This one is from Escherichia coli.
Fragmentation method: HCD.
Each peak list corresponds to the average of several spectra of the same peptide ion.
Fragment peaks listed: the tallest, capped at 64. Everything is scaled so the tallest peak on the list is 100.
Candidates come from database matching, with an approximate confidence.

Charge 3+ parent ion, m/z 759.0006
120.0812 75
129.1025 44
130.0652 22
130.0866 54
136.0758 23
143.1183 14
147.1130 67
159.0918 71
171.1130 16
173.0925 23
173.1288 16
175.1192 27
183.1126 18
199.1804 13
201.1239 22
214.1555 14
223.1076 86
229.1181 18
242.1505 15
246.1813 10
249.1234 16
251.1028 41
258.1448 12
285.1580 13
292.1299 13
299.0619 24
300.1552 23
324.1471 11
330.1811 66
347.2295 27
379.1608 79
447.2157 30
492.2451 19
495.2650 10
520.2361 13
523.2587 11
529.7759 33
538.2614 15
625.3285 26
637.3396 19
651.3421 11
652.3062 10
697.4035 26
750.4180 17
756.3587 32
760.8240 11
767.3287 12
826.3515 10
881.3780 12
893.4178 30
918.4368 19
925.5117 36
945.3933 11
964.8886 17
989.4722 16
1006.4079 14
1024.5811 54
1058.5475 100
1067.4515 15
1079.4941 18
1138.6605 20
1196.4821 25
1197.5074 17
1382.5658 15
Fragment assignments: y1 +K 147.1130, y2 +V 246.1813, y3 +T 347.2295, y5 +YD 625.3285, y6 +M 756.3587, y7 +H 893.4178, y7++ 447.2157, y8 +W 1079.4941, y14++ 945.3933, b2 +LG 171.1130, b3 +N 285.1580, b5 +TH 523.2587, b6 +E 652.3062, b7 +D 767.3287, b8 +N 881.3780, b9 +W 1067.4515, b10 +E 1196.4821, b11 +W 1382.5658, b15++ 964.8886, y1-H2O 129.1025, y1-NH3 130.0866, b16-H2O++ 1006.4079, a2 143.1183, a5 495.2650, Imm-Y 136.0758, Imm-W 159.0918
Peptide: LGNTHEDNWEWHMYDTVK
Est. probability: 99%
Elemental formula: C101H139N27O32S; Monoisotopic mass: 2273.9800 Da; Share of listed intensity explained: 37%